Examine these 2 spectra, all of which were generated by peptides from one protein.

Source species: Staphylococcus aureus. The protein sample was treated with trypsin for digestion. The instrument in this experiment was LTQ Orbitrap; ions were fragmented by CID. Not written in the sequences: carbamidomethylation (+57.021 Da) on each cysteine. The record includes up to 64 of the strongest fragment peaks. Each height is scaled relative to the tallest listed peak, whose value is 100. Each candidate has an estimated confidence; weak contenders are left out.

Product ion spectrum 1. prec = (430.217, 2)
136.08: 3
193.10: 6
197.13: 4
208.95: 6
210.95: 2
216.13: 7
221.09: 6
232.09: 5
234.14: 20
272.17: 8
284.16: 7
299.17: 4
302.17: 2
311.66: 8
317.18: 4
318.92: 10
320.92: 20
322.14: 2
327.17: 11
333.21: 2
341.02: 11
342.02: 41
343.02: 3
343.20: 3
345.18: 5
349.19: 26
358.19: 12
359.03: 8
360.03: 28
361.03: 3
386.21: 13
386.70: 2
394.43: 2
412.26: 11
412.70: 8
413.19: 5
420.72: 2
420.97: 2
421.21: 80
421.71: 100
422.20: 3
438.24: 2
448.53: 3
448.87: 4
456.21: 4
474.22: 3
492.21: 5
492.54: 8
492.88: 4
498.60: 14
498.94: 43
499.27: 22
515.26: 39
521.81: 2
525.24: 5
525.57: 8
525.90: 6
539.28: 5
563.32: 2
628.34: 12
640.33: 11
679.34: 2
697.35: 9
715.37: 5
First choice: SGSIENPR (very high, 99%)
Ions assigned: 421.71 parent-NH3++, 421.21 parent-H2O++, 515.26 y4, 349.19 y6-H2O++, 386.21 y3, 628.34 y5, 358.19 y6++, 327.17 b4-H2O, 272.17 y2, 715.37 y6, 232.09 b3, 345.18 b4, 456.21 b5-H2O, 317.18 a4, 474.22 b5, 386.70 y7++

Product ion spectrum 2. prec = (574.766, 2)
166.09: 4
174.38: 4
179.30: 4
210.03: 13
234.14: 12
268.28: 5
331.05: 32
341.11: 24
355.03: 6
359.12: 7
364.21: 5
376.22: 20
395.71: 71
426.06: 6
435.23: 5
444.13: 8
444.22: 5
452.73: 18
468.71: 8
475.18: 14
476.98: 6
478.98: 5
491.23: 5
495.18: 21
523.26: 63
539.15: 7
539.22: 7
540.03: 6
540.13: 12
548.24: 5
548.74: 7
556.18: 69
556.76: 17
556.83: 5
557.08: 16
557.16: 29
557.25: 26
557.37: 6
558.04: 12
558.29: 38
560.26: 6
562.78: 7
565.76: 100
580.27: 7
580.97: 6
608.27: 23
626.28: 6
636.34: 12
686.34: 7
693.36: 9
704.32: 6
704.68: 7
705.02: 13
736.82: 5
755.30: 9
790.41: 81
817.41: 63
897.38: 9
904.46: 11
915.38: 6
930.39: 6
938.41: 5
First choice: EDNPGIM[Oxidation]AASK (very high, 99%)
Ions assigned: 565.76 parent-H2O++, 790.41 y8, 395.71 y8++, 523.26 y5, 341.11 b3-H2O, 608.27 b6-H2O, 495.18 b5-H2O, 376.22 y4, 452.73 y9++, 636.34 y6, 234.14 y2, 904.46 y9, 755.30 b7-H2O, 897.38 b9-H2O, 693.36 y7, 359.12 b3, 626.28 b6, 444.22 y9-NH3++

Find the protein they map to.
Probable malate:quinone oxidoreductase 2 (mqo2, P65424).

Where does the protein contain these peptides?
SGSIENPR (100-107), EDNPGIMAASK (165-175).

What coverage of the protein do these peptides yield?
The coverage comes to 19 of 498 residues, or 4%.